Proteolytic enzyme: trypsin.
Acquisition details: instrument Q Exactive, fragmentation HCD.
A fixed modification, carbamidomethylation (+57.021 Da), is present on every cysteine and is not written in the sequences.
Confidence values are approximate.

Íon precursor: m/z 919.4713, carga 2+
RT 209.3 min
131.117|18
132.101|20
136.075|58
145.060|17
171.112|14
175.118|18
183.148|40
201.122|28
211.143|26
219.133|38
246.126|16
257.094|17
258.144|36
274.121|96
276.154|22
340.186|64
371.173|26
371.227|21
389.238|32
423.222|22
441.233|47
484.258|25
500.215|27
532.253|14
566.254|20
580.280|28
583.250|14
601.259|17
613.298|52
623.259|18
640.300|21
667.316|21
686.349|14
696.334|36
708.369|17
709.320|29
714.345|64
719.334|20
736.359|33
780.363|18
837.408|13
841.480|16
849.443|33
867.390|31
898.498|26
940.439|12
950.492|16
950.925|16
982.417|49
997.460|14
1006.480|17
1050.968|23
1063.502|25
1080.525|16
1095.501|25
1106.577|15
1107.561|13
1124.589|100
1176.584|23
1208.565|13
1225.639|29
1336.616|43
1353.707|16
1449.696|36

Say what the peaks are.
132.10 (y1 +L), 219.13 (y2 +S), 276.15 (y3 +G), 389.24 (y4 +I), 841.48 (y9), 898.50 (y10 +G), 1124.59 (y12 +PE), 1225.64 (y13 +T), 274.12 (b2 +IC), 371.17 (b3 +P), 484.26 (b4 +I), 613.30 (b5 +E), 714.35 (b6 +T), 940.44 (b8 +PE), 997.46 (b9 +G), 1208.57 (b11 +PN), 1336.62 (b13 +AG), 1449.70 (b14 +L), 201.12 (y2-H2O), 258.14 (y3-H2O), 371.23 (y4-H2O), 1106.58 (y12-H2O), 1107.56 (y12-NH3), 696.33 (b6-H2O), 246.13 (a2), 686.35 (a6), 145.06 (internal-GS), 171.11 (internal-GL), 183.15 (internal-PI-CO), 211.14 (internal-PI), 340.19 (internal-PIE), 441.23 (internal-PIET), 500.22 (internal-CPIE), 566.25 (internal-PEGPNA)

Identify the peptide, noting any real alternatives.
ICPIETPEGPNAGLIGSL
Posterior probability: 99%

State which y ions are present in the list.
y1, y2, y3, y4, y9, y10, y12 and y13.